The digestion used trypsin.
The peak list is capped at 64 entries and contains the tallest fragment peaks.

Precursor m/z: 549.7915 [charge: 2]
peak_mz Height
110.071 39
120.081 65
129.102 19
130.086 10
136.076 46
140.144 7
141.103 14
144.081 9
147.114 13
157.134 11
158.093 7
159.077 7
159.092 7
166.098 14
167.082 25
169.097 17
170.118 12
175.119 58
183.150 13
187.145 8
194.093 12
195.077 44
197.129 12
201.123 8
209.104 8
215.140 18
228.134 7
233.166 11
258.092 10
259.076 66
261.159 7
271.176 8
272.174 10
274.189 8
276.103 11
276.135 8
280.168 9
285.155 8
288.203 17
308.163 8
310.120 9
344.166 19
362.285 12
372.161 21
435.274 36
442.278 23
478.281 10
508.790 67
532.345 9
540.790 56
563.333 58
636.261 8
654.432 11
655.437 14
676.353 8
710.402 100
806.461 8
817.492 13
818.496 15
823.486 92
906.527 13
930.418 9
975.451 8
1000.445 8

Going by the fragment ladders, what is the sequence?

The precursor m/z of 549.7915 at charge 2+ translates to a neutral mass of 1097.568 Da.

y-ion ladder, read starting at the C-terminus, from H2O plus a proton (19.018):
y1 175.119: +156.101 = R
y2 288.203: +113.084 = L/I
y3 435.274: +147.071 = F
y4 563.333: +128.059 = Q
y5 710.402: +147.069 = F
y6 823.486: +113.084 = L/I
How far from the last y ion to MH+? 275.09 = maybe M(+15.99) + Q; order not shown

Combined: <gap 275.09>LFQFLR. These steps give only the mass of each gap. Any L could be I.

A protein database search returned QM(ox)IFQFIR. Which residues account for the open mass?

The gap of 275.09 is QM(ox), calculated 275.094.
The peptide's calculated mass is 1097.569 Da.

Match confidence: high, 99%
Annotation:
| m/z | ion |
|---|---|
| 175.119 | y(1) |
| 288.203 | y(2) |
| 435.274 | y(3) |
| 563.333 | y(4) |
| 710.402 | y(5) |
| 823.486 | y(6) |
| 276.103 | b(2) |
| 158.093 | y(1)-NH3 |
| 271.176 | y(2)-NH3 |
| 806.461 | y(6)-NH3 |
| 906.527 | y(7)-CH4SO |
| 258.092 | b(2)-H2O |
| 259.076 | b(2)-NH3 |
| 372.161 | b(3)-NH3 |
| 540.790 | p-H2O^2 |
| 233.166 | internal IF-CO |
| 261.159 | internal IF |
| 276.135 | internal FQ |
| 120.081 | imm(F) |